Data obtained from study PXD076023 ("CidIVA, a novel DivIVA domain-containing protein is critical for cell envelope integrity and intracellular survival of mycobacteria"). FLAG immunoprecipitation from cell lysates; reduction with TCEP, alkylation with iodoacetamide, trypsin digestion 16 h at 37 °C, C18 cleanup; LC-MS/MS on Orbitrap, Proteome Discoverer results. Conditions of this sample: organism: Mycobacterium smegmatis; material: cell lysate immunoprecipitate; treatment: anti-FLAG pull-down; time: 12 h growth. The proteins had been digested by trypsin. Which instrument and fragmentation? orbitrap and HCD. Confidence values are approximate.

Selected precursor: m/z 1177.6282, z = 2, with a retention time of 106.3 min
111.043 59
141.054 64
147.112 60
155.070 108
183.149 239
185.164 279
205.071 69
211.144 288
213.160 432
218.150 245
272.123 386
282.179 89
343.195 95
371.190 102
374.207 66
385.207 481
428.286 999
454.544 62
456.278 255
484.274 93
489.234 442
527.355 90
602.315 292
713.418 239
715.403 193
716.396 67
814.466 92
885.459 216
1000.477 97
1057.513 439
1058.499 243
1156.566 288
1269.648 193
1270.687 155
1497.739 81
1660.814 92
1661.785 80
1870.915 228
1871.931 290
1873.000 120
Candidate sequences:
1. LVGDVPIYDIIVGN[Deamidated]GDGEVPLAK | very strong, 98%
Modified residues: deamidation on N14
Formula: C107H172N24O35
Theoretical neutral mass: 2353.2417 Da
Error: +0.1 ppm
Matched intensity: 78%
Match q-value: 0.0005
Neutral mass: 2353.242 Da
Order not shown by the fragments: L1-V2, G3-D4, P6-I7, Y8-I10, G15-D16, G17-E18, P20-L21
Fragment assignments:
- y1+, 147.11
- y2+, 218.15
- y4+, 428.29
- y5+, 527.36
- y7+, 713.42
- y9+, 885.46
- y10+, 1000.48
- y11+, 1057.51
- y12+, 1156.57
- y13+, 1269.65
- y16+, 1660.81
- b2+, 213.16
- b4+, 385.21
- b5+, 484.27
- a2+, 185.16
- a5+, 456.28
- internal PI-CO, 183.15
- internal PI, 211.14
- internal VGD, 272.12
- internal PLA, 282.18
- internal VGDV, 371.19
- internal PIY, 374.21
- internal PIYD, 489.23
- internal PIYDI, 602.32
- internal PIYDII, 715.40